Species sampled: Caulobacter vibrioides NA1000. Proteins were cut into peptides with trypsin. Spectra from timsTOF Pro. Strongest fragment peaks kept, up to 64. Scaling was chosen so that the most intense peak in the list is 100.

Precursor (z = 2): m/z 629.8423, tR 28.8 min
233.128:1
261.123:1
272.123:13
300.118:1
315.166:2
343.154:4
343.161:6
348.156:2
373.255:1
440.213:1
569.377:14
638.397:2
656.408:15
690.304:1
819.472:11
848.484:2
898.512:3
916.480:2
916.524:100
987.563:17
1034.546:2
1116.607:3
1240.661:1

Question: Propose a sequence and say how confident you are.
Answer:
  AAEAPYSPVVVR (confidence 0.99)

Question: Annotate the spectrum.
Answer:
* 373.255 = y3+
* 569.377 = y5+
* 656.408 = y6+
* 819.472 = y7+
* 916.524 = y8+
* 987.563 = y9+
* 1116.607 = y10+
* 272.123 = b3+
* 343.161 = b4+
* 440.213 = b5+
* 690.304 = b7+
* 638.397 = y6-H2O+
* 898.512 = y8-H2O+
* 315.166 = a4+
* 233.128 = PY-CO internal
* 261.123 = PY internal
* 348.156 = PYS internal

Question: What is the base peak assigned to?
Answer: The ion at m/z 916.524 is y8+, corresponding to the last 8 residues (PYSPVVVR), charge 1+.